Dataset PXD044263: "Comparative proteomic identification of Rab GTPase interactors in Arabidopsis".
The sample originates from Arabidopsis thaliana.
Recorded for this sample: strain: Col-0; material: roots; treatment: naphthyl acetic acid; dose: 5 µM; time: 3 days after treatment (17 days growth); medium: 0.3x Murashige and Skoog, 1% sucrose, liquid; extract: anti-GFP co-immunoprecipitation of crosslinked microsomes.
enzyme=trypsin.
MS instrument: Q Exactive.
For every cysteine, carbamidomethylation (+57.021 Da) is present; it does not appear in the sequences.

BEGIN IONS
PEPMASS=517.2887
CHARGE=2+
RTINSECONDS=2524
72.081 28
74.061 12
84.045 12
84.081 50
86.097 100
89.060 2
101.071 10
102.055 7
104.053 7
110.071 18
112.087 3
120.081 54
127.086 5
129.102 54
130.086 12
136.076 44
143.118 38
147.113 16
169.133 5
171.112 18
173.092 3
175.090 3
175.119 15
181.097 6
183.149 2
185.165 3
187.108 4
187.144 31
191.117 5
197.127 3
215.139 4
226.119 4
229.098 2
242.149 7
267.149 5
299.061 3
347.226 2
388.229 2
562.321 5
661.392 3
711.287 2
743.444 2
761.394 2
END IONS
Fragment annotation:
72.081 → imm(V)
84.045 → imm(Q-NH3)
84.081 → imm(K-NH3)
86.097 → imm(L/I)
101.071 → imm(Q)
104.053 → imm(M)
129.102 → y1-H2O
130.086 → y1-NH3
143.118 → a2
147.113 → y1
171.112 → b2
242.149 → b3
347.226 → y3
562.321 → y5
661.392 → y6
Peptide: GLAMVSQSLK
Estimated confidence: 0.99
Next best: none found
Mods: none
Chemical formula: C44H80N12O14S
Calculated monoisotopic mass: 1032.5638 Da
Precursor mass error: -0.9 ppm
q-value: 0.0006
Measured neutral mass: 1032.563 Da
Residues the ladder does not order: G1-L2, S6-Q7, S8-L9